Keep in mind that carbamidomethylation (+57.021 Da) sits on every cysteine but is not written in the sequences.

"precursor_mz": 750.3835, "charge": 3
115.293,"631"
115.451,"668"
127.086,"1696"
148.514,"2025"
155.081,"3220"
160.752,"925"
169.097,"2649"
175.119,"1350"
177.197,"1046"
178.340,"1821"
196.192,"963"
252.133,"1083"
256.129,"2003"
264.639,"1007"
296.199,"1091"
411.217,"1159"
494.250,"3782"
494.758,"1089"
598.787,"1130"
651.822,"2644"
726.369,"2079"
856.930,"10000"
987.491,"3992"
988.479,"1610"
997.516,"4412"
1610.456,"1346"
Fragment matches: 856.93 (y15 2+) | 997.52 (y18 2+) | 987.49 (y8) | 494.25 (y8 2+) | 155.08 (b2) | 169.10 (internal PA) | 651.82 (y11 2+) | 256.13 (b3) | 127.09 (a2) | 175.12 (y1) | 296.20 (internal PVV)
Proposed sequence: GPTPAIPVVDLSDPDEESVRR - strong, 90%
Monoisotopic mass: 2248.1335 Da; Mass error: -2.2 ppm; Bond coverage: 6 of 20; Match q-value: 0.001; Precursor neutral mass: 2248.129 Da

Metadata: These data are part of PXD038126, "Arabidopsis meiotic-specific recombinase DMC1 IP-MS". Organism of origin: Arabidopsis thaliana. Conditions of this sample: treatment: anti-FLAG immunoprecipitation. Digested with trypsin. Instrument and fragmentation method: Orbitrap Fusion Lumos, HCD.